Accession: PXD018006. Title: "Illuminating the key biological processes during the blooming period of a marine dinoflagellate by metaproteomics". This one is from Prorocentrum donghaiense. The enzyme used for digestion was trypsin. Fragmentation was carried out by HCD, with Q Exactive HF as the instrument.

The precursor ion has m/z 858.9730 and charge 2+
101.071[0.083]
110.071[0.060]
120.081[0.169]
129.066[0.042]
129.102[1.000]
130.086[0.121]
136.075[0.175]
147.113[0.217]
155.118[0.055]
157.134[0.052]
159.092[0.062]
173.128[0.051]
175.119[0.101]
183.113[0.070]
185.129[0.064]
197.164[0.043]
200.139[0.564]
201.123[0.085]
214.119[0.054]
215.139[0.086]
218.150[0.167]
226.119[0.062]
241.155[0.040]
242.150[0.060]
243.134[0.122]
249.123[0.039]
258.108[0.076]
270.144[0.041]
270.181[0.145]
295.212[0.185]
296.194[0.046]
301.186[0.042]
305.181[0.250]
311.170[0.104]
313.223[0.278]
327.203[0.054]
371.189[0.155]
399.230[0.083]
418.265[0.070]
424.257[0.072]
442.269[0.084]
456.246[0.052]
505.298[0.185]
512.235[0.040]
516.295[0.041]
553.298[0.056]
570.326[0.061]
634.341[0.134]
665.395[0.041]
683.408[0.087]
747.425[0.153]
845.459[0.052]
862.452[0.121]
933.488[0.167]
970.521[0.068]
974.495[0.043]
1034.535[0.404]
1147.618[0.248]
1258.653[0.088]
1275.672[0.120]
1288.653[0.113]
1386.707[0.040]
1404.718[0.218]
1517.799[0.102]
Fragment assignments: 147.113 = y1 +K | 218.150 = y2 +A | 305.181 = y3 +S | 418.265 = y4 +L | 505.298 = y5 +S | 634.341 = y6 +E | 747.425 = y7 +I | 862.452 = y8 +D | 933.488 = y9 +A | 1034.535 = y10 +T | 1147.618 = y11 +L | 1275.672 = y12 +Q | 1404.718 = y13 +E | 1517.799 = y14 +I | 200.139 = b2 +AK | 313.223 = b3 +I | 442.269 = b4 +E | 570.326 = b5 +Q | 683.408 = b6 +L | 970.521 = b9 +TAD | 129.102 = y1-H2O | 130.086 = y1-NH3 | 201.123 = y2-NH3 | 1258.653 = y12-NH3 | 1386.707 = y13-H2O | 183.113 = b2-NH3 | 295.212 = b3-H2O | 296.194 = b3-NH3 | 424.257 = b4-H2O | 553.298 = b5-NH3 | 665.395 = b6-H2O | 215.139 = int LT | 242.150 = int QL | 243.134 = int IE | 258.108 = int EQ | 371.189 = int IEQ | 101.071 = immonium Q
Shortlist:
#1 AKIEQLTADIESLSAK - very strong
PTMs: none
Elemental formula: C74H129N19O27
Calculated monoisotopic mass: 1715.9305 Da
Share of listed intensity explained: 76%
Backbone bonds with an ion: 14 of 15
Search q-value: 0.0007
Protein match: Uncharacterized protein (PCOR1329_LOCUS36210, A0ABN9T7N3)
Residues the ladder does not order: A1-K2